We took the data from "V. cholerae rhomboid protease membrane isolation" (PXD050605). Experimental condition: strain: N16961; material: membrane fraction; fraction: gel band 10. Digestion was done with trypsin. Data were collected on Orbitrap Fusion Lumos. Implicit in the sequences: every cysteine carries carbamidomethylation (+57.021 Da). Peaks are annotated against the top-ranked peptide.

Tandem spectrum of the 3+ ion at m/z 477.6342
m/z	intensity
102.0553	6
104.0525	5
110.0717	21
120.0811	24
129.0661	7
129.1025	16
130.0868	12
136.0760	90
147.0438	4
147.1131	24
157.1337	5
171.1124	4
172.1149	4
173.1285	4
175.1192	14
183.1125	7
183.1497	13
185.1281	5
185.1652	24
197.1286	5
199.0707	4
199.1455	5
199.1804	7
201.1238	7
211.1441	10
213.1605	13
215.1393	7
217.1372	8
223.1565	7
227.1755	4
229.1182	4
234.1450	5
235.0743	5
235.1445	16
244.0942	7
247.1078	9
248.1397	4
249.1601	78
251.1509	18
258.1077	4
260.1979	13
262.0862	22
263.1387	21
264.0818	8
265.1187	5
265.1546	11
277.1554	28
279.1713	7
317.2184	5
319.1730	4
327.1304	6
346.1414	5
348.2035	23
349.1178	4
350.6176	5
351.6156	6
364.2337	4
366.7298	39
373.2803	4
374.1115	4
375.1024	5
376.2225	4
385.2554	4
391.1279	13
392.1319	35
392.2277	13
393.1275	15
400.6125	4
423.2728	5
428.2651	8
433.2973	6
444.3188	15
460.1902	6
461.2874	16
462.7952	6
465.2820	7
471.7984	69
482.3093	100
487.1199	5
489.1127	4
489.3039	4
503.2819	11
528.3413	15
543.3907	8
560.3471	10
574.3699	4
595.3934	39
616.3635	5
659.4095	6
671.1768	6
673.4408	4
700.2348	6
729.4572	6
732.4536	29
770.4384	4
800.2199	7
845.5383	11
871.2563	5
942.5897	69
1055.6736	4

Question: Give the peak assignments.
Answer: 175.1192: y1 +R, 385.2554: y3 +PL, 482.3093: y4 +P, 595.3934: y5 +L, 732.4536: y6 +H, 366.7298: y6++, 845.5383: y7 +L, 423.2728: y7++, 942.5897: y8 +P, 471.7984: y8++, 1055.6736: y9 +I, 528.3413: y9++, 659.4095: y11++ +YV, 277.1554: b2 +LY, 376.2225: b3 +V, 489.3039: b4 +I, 465.2820: y4-NH3, 249.1601: a2, 183.1497: internal-IP-CO, 185.1652: internal-VI-CO, 211.1441: internal-IP, 213.1605: internal-VI, 223.1565: internal-LH-CO, 235.1445: internal-YV-CO, 251.1509: internal-LH, 263.1387: internal-YV, 348.2035: internal-PLH, 364.2337: internal-LHL, 461.2874: internal-IPLH, 110.0717: imm. H, 136.0760: imm. Y

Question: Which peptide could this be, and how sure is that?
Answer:
  LYVIPLHLPPLR 0.99

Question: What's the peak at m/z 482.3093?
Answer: The ion y4 gives the peak at m/z 482.3093; it corresponds to the last 4 residues (PPLR), charge 1+.

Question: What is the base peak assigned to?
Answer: The ion at m/z 482.3093 is y4, corresponding to the last 4 residues (PPLR), charge 1+.

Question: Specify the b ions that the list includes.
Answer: b2, b3 and b4.

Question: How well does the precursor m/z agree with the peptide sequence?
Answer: The expected m/z is 477.6343, making the error -0.1 ppm.